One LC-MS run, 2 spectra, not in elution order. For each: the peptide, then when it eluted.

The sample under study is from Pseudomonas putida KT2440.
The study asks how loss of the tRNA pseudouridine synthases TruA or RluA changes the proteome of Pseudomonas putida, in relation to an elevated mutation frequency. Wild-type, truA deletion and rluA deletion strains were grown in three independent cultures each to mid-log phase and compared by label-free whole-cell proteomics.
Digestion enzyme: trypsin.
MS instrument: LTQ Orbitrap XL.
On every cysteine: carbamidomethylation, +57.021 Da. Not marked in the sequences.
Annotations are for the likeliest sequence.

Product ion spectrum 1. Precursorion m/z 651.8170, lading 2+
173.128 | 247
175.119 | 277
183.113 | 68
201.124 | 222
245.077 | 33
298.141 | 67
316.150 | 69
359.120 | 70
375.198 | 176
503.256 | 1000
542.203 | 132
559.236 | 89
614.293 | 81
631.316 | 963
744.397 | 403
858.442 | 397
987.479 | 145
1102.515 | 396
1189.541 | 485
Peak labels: 175.12 = y1 | 375.20 = y3 | 503.26 = y5 | 631.32 = y6 | 744.40 = y7 | 858.44 = y8 | 987.48 = y9 | 1102.52 = y10 | 1189.54 = y11 | 201.12 = b2 | 316.15 = b3 | 559.24 = b5 | 614.29 = y6-17 | 183.11 = b2-18 | 298.14 = b3-18 | 542.20 = b5-17 | 173.13 = a2 | 245.08 = internal DE | 359.12 = internal DEN
Proposed peptides:
- ISDENLQGAAER	0.99
Recorded at 66.4 min

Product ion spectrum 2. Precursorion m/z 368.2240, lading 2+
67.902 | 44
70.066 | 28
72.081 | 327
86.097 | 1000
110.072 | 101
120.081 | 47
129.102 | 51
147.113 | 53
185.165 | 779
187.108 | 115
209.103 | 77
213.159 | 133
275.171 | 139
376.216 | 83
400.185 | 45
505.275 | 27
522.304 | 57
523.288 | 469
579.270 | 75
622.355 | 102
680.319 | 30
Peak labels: 147.11 = y1 | 275.17 = y3 | 376.22 = y4 | 523.29 = y5 | 622.36 = y6 | 213.16 = b2 | 129.10 = y1-18 | 505.28 = y5-18 | 185.17 = a2 | 72.08 = immonium V | 86.10 = immonium L/I | 120.08 = immonium F
Proposed peptides:
- LVFTGAK	0.99
Recorded at 73.3 min